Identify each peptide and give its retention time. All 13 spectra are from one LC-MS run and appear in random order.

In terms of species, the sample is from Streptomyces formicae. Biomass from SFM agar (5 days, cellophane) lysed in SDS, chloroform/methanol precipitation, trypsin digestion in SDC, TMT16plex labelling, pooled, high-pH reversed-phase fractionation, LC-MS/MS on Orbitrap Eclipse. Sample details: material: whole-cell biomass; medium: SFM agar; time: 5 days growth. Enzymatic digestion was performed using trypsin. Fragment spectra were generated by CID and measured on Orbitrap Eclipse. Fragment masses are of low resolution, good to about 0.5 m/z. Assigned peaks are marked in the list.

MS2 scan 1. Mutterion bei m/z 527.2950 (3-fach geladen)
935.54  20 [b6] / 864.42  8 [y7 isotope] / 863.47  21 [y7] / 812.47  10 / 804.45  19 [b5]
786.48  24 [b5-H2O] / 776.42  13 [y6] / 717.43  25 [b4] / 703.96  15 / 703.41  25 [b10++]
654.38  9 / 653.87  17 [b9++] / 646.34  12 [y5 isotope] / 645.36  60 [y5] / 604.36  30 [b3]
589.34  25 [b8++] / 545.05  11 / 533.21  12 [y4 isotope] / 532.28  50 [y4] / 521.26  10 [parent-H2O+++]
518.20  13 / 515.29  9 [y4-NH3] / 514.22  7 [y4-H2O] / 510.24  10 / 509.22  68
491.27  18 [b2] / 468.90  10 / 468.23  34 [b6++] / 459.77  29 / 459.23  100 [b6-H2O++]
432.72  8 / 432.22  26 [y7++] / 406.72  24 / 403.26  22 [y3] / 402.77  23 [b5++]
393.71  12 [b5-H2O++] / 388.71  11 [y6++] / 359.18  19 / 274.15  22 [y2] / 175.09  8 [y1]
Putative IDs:
1) [TMTpro]-ADLLSMLEEVR | almost certain
Retention time: 101.7 min

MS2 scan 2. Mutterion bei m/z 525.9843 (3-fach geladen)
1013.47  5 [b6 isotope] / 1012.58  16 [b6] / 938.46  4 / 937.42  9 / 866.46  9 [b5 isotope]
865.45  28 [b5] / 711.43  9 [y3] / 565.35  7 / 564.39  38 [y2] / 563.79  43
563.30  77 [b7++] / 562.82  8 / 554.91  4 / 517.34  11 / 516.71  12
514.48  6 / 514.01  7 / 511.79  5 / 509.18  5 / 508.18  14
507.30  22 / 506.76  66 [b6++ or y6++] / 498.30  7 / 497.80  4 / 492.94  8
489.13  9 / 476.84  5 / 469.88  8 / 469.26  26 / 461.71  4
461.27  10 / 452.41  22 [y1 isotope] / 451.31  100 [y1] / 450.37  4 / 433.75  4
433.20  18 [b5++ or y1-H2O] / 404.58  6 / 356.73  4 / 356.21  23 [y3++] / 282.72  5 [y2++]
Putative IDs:
1) [TMTpro]-LFNGEFLK[TMTpro] | almost certain
Retention time: 88.8 min

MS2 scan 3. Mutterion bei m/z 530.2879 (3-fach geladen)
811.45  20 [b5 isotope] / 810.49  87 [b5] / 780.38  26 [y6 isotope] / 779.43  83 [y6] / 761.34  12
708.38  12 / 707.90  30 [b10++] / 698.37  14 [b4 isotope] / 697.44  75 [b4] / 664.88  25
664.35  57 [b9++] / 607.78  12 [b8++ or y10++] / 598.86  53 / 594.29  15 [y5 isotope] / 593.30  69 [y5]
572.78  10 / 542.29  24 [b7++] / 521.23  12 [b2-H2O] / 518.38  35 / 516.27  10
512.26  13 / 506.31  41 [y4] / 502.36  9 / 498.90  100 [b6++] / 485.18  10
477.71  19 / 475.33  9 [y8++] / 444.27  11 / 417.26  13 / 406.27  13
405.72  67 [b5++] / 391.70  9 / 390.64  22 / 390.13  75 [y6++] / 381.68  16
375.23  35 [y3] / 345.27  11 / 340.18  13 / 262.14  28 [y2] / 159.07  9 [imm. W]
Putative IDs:
1) [TMTpro]-AYTGIWSMLSR | almost certain
Retention time: 94.2 min

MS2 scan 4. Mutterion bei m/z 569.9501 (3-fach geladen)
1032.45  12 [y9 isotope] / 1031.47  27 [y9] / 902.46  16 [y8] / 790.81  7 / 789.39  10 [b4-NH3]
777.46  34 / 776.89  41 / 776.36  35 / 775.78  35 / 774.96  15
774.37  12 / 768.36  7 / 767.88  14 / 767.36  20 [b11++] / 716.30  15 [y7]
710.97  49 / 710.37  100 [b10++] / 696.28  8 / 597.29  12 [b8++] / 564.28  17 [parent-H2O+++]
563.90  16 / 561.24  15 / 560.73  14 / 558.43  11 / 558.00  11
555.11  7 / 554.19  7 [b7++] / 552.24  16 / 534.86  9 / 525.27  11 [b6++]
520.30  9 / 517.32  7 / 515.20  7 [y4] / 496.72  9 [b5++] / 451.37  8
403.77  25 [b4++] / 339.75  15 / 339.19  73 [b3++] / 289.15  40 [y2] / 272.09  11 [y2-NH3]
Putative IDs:
1) [TMTpro]-RTDEWGGSPENR | almost certain
Retention time: 39.1 min

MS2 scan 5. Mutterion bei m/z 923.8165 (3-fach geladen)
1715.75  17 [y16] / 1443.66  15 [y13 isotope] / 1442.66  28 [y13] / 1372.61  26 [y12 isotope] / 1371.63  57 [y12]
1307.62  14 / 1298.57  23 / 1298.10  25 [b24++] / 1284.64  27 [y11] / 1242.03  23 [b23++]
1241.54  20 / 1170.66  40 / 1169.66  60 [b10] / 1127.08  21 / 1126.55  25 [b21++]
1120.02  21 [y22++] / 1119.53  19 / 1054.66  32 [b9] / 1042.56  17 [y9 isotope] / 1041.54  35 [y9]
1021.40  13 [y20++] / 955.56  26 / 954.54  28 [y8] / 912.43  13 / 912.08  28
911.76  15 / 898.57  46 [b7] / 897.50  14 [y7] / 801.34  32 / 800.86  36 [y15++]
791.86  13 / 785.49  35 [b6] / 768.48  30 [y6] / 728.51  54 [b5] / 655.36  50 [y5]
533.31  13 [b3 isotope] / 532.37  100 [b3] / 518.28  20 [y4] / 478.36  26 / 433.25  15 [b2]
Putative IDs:
1) [TMTpro]-AGVPVGLGVDGTASNESGELHTELR | almost certain
Retention time: 69.0 min

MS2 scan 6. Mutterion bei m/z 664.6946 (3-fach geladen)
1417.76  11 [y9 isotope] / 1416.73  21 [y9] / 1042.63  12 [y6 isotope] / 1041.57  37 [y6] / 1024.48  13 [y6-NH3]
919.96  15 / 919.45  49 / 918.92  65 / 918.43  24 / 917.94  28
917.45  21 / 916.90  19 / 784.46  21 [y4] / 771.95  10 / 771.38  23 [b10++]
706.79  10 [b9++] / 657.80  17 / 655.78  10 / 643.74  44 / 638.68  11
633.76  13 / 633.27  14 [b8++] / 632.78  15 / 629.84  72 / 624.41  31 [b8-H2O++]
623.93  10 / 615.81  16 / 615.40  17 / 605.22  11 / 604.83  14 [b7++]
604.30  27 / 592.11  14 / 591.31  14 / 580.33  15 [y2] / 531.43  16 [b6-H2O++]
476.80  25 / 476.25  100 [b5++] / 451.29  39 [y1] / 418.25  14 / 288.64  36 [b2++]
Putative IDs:
1) [TMTpro]-RDFIDQEGFEK[TMTpro] | almost certain
Retention time: 67.1 min

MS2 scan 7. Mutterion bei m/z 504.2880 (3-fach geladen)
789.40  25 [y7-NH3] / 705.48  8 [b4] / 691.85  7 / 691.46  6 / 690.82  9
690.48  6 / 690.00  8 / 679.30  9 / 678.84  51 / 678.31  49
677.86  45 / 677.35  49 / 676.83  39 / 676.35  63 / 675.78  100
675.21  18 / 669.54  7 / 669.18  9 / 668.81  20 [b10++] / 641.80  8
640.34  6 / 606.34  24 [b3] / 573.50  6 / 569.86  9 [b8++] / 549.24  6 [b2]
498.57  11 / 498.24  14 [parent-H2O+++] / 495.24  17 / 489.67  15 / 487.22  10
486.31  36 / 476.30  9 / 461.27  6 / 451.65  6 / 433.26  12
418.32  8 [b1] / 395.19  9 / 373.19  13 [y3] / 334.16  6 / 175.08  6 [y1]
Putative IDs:
1) [TMTpro]-IMGVGGYRPTR | almost certain
Retention time: 55.4 min

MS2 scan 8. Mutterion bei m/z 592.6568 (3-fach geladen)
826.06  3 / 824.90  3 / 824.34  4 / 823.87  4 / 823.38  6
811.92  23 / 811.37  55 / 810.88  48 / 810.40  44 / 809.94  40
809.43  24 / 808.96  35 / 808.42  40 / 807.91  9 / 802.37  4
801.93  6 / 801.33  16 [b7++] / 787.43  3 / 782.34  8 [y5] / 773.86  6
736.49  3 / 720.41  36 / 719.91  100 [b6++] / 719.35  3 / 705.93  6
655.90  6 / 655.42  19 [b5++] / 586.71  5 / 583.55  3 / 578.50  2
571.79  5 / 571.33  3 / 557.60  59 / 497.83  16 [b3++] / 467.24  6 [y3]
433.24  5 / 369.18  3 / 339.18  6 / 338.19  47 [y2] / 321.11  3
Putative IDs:
1) [TMTpro]-K[TMTpro]QEWEEYR | almost certain
Retention time: 55.1 min

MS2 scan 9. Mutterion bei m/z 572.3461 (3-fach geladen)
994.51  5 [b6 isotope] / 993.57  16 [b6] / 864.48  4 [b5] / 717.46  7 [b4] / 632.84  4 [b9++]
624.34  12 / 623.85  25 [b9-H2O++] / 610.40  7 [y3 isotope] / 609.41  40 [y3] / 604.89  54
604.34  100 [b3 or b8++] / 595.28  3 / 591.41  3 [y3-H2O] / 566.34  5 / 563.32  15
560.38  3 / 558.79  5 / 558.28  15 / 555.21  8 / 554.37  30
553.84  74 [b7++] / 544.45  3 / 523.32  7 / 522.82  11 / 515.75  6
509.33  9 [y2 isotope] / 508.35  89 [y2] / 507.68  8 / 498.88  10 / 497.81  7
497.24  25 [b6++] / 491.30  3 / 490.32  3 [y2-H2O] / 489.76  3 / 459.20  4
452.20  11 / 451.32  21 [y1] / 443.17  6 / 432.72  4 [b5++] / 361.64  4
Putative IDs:
1) [TMTpro]-LDALFEITGK[TMTpro] | almost certain
Retention time: 98.7 min

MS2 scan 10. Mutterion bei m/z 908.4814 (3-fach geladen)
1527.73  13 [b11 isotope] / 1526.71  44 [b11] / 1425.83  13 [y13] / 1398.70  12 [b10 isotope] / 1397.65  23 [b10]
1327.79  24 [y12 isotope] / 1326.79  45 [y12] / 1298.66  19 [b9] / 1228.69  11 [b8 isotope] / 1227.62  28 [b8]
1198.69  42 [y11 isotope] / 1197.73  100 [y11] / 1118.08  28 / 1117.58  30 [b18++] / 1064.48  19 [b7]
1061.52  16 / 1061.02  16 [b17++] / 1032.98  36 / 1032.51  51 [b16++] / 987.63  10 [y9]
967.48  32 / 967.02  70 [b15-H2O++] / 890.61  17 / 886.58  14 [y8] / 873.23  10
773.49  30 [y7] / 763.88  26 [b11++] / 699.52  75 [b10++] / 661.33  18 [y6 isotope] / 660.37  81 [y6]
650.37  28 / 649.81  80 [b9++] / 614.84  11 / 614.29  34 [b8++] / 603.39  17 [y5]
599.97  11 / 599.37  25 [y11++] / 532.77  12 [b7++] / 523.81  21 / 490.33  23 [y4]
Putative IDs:
1) [TMTpro]-EVDEETGYAVEPLTLLGIDSLR | almost certain
Retention time: 103.9 min

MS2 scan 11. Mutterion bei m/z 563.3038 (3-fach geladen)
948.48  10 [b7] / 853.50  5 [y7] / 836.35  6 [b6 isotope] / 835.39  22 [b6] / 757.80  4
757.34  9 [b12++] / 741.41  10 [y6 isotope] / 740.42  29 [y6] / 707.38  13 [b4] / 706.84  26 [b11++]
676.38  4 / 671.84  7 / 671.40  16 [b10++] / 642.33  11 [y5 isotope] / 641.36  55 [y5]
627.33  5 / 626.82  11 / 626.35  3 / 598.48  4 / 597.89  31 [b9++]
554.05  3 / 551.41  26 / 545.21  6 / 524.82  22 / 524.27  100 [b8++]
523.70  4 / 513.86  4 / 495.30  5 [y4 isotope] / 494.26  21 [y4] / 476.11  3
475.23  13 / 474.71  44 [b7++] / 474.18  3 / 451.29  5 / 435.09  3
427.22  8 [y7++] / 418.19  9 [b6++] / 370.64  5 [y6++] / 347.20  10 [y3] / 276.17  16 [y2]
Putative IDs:
1) [TMTpro]-TEDGGALVFFATR | almost certain
Retention time: 86.0 min

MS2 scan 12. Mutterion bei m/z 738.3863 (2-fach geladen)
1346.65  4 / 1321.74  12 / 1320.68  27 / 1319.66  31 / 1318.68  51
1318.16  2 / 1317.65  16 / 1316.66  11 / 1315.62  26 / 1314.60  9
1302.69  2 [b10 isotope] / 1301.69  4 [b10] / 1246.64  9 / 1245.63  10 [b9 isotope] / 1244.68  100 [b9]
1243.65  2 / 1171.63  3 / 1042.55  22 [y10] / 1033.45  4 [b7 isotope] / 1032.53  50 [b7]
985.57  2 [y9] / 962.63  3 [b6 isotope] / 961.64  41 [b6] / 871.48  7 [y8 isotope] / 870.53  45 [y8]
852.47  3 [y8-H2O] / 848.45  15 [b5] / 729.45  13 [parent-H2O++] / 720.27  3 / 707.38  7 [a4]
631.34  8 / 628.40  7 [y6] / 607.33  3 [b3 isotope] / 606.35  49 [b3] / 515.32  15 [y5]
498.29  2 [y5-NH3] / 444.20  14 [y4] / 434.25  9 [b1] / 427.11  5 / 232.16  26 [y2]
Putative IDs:
1) [TMTpro]-EGDELIAPDGR | almost certain
Retention time: 57.0 min

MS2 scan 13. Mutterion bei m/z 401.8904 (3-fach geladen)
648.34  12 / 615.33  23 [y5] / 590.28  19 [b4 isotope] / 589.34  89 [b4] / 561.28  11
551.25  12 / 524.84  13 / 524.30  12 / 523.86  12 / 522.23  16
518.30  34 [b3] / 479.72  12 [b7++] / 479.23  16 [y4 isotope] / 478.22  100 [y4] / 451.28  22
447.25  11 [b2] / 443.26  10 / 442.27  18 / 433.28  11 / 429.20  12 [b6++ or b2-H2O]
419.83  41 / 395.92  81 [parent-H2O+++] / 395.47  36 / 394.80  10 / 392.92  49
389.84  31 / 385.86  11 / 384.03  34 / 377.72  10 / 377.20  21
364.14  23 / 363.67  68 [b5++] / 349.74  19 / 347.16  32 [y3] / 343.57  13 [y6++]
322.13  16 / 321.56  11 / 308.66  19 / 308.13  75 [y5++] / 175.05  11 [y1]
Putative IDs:
1) [TMTpro]-AAAAHMTAR | almost certain
Retention time: 33.7 min